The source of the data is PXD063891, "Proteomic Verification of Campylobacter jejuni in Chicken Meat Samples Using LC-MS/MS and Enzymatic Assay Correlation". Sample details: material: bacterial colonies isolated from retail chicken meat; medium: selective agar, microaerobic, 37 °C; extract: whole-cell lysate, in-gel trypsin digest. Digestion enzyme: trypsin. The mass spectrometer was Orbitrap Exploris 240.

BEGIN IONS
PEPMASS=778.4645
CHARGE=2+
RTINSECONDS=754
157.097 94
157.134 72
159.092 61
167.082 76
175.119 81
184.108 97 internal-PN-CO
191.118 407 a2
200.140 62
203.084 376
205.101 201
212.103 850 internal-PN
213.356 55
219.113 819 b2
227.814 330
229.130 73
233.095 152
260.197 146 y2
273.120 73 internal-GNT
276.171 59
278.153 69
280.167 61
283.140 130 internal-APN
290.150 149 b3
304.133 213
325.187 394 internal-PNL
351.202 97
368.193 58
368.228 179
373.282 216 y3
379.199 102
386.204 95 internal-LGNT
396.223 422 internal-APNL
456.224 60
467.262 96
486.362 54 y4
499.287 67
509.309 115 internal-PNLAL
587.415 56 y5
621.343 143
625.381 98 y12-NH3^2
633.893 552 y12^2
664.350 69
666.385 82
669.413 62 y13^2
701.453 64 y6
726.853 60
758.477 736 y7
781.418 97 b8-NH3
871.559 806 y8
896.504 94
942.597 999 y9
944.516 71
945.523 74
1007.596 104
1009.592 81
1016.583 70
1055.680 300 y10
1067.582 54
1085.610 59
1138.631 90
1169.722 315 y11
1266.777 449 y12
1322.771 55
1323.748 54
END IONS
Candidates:
1. FAAPNLALGNTILLK, probability 99%
Molecular formula: C73H122N18O19
Matched intensity: 69%
Measured neutral mass: 1554.914 Da